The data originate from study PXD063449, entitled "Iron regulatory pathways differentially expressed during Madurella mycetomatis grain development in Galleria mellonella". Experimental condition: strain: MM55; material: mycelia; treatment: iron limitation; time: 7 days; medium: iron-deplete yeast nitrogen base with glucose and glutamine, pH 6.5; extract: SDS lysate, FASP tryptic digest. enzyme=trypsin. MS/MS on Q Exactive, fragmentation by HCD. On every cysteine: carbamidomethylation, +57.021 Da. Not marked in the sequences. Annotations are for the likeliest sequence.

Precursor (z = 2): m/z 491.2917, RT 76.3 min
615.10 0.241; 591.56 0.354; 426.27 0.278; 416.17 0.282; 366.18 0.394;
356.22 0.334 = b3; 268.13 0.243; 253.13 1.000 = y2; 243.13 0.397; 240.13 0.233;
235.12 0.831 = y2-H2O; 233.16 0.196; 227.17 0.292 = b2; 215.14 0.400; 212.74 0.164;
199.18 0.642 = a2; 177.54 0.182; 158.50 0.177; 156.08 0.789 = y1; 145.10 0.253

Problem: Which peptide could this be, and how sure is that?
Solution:
1. LLEILFPH: fairly confident, 95%

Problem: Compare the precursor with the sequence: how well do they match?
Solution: Theoretical m/z 491.2920; mass error -0.7 ppm.

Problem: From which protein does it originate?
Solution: Puromycin N-acetyltransferase (MMYC01_209073, A0A175VXE8), residues 33 to 40.

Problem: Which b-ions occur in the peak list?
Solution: b2 and b3.

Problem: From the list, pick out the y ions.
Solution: y1 and y2.